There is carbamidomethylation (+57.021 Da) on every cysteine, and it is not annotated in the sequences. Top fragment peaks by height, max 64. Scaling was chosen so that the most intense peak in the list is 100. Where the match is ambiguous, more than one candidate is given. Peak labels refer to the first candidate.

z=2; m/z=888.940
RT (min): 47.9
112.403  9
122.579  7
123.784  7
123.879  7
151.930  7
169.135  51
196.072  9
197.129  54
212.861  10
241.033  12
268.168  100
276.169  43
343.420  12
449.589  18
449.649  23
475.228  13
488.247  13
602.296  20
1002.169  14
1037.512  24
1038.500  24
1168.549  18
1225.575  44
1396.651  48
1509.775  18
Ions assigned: 475.228 -> y4 | 1037.512 -> y9 | 1168.549 -> y10 | 1225.575 -> y11 | 1396.651 -> y13 | 197.129 -> b2 | 268.168 -> b3 | 169.135 -> a2
Plausible peptides:
1. PVALGNGMSSFQLNGER - probable
PTMs: none
Molecular formula: C75H121N23O25S
Calculated mass: 1775.8625 Da
Bonds covered: 7 of 16
Protein: Mitogen-activated protein kinase kinase kinase kinase 3 (MAP4K3, Q8IVH8)
Protein's organism: Homo sapiens
Measured neutral mass: 1775.865 Da
Order not fixed by the main ion series: P1-V2, G5-N6, S9-L13, N14-R17

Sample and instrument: Species of origin: Homo sapiens. Protease: trypsin. Fragmentation: HCD.